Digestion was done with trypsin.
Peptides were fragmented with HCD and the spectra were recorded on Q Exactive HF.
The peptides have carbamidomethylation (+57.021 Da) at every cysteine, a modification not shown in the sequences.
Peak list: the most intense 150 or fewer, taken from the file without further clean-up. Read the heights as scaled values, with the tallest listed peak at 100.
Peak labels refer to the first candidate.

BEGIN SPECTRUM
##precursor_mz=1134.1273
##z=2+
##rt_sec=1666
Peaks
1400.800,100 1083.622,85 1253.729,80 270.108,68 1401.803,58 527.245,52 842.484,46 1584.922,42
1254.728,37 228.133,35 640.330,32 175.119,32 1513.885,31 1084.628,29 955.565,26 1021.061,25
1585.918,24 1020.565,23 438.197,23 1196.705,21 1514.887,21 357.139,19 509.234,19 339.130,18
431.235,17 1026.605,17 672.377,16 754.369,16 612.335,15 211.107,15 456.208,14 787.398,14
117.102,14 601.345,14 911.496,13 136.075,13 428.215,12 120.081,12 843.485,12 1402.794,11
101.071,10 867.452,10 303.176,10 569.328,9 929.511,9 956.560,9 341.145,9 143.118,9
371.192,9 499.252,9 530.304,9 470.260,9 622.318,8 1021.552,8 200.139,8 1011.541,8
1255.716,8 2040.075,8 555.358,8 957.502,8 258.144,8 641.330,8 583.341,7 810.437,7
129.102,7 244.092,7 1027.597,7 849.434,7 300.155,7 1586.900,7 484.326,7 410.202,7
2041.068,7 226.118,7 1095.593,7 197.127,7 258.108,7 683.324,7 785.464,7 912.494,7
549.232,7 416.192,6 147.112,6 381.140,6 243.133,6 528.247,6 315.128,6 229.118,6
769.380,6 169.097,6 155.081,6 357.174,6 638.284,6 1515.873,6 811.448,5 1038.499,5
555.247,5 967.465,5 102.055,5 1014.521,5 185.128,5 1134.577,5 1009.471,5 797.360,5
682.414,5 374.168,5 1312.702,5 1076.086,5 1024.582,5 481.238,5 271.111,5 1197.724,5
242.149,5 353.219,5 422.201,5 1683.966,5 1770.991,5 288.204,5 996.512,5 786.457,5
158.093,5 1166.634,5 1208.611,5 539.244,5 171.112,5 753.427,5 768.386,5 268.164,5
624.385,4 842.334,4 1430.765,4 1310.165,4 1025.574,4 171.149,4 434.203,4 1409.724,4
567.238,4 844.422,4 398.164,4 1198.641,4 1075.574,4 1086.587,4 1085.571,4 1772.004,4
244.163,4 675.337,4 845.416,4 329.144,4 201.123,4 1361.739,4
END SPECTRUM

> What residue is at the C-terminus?
R, that is, arginine.

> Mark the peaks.
y1 175.12 | y3 303.18 | y4 431.24 | y5 530.30 | y6 601.35 | y7 672.38 | y8 785.46 | y9 842.48 | y10 955.57 | y11 1026.61 | y12 1083.62 | y13 1196.71 | y14 1253.73 | y15 1400.80 | y16 1513.89 | y17 1584.92 | y18 1683.97 | y22^2+ 1020.57 | b2 228.13 | b8 754.37 | b9 867.45 | b10 1014.52 | b14 1312.70 | y1-17 158.09 | y23-18^2+ 1075.57 | b2-17 211.11 | b6-17 567.24 | b9-18 849.43 | b10-18 996.51 | a2 200.14 | internal-VA-28 143.12 | internal-PG 155.08 | internal-VA 171.11 | internal-AI 185.13 | internal-QP 226.12 | internal-LGA 242.15 | internal-SVA 258.14 | internal-PGD 270.11 | internal-PGDS 357.14 | internal-QPGD 398.16 | internal-PGDSV 456.21 | internal-PGDSVA 527.25 | immonium Q 101.07 | immonium F 120.08 | internal-PGD iso1 271.11 | internal-PGDSVA iso1 528.25 | y9 iso1 843.49 | y22^2+ iso1 1021.06 | y12 iso1 1084.63 | y14 iso1 1254.73 | y15 iso1 1401.80 | y16 iso1 1514.89 | y17 iso1 1585.92

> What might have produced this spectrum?
VQPGDSVAIFGLGAIGLAAVQGAR
Posterior probability: 0.99

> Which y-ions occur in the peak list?
y1, y3, y4, y5, y6, y7, y8, y9, y10, y11, y12, y13, y14, y15, y16, y17, y18 and y22.